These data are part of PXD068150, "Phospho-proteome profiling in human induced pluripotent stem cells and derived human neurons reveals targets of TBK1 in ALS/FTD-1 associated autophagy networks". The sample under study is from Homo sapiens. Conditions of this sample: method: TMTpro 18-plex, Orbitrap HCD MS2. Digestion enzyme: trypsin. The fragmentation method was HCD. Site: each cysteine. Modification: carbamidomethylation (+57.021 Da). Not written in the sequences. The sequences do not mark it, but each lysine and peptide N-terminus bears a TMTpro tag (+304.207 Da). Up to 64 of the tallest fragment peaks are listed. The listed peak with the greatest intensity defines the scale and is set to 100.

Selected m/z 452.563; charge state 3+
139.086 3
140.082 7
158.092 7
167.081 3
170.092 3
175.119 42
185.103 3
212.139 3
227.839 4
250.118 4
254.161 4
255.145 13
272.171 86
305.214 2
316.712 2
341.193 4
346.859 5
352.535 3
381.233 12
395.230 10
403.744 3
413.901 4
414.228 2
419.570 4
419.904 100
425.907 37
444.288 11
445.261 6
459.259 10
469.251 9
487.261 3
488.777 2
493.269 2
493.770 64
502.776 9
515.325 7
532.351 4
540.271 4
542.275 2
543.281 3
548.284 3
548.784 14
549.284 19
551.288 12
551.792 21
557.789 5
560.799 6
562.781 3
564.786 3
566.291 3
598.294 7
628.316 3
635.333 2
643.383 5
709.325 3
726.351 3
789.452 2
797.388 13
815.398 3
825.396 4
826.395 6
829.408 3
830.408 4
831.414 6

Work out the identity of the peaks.
158.092 = y1-NH3+, 175.119 = y1+, 254.161 = y2-H2O+, 255.145 = y2-NH3+, 272.171 = y2+, 305.214 = intact tag, 341.193 = y3-H3PO4+, 395.230 = b4++, 419.904 = p-H3PO4+++, 459.259 = b5++, 469.251 = y4-H3PO4+, 493.770 = b6-H3PO4++, 515.325 = b2-NH3+, 532.351 = b2+, 598.294 = y5-H3PO4+, 643.383 = b3-NH3+, 726.351 = y6-H3PO4+, 789.452 = b4+, 797.388 = y7-H3PO4+

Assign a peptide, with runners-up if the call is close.
RAQEQS[Phospho]PR (firm)